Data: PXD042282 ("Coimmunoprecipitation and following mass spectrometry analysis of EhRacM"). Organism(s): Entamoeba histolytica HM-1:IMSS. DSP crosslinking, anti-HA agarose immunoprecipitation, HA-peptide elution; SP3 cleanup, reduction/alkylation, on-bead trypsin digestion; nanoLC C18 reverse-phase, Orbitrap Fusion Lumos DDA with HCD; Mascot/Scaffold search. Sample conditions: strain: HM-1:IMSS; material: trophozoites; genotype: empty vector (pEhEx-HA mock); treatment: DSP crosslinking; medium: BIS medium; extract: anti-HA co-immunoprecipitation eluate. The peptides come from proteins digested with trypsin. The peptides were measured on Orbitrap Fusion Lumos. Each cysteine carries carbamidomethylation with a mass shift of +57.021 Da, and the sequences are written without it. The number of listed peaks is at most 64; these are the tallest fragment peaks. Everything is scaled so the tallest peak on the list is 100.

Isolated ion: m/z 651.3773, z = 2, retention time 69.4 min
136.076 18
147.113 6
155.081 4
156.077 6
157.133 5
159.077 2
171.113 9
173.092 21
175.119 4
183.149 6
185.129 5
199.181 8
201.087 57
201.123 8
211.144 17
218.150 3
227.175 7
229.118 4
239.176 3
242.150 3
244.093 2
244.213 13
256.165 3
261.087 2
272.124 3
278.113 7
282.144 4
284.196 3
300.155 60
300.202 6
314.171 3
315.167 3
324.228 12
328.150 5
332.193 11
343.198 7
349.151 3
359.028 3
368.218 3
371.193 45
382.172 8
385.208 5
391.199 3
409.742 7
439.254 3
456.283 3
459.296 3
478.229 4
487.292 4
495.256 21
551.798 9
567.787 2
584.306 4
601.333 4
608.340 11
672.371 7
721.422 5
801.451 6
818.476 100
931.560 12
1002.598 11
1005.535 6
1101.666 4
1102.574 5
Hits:
1) AEVAIPLIYNAK: 99%
Modified residues: none | Theoretical neutral mass: 1300.7391 Da | Error: +0.7 ppm | Bond coverage: 10 of 11 | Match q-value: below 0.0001 | Protein: Uncharacterized protein (EHI_024530, C4M0J5) | Precursor neutral mass: 1300.740 Da | Residues whose order the peaks leave open: A1-E2
Peak labels:
* 136.076 = imm. Y
* 147.113 = y1
* 157.133 = internal AI-CO
* 171.113 = internal VA
* 173.092 = a2
* 183.149 = internal IP-CO
* 185.129 = internal AI
* 199.181 = internal LI-CO
* 201.087 = b2
* 201.123 = y2-NH3
* 211.144 = internal IP
* 218.150 = y2
* 227.175 = internal LI
* 229.118 = internal EV
* 278.113 = internal YN
* 282.144 = b3-H2O
* 284.196 = internal VAI
* 300.155 = b3
* 315.167 = y3-NH3
* 324.228 = internal IPL
* 332.193 = y3
* 343.198 = a4
* 349.151 = internal YNA
* 371.193 = b4
* 391.199 = internal IYN
* 409.742 = y7^2
* 478.229 = y4-NH3
* 487.292 = internal PLIY
* 495.256 = y4
* 601.333 = internal PLIYN
* 608.340 = y5
* 672.371 = internal PLIYNA
* 721.422 = y6
* 801.451 = y7-NH3
* 818.476 = y7
* 931.560 = y8
* 1002.598 = y9
* 1101.666 = y10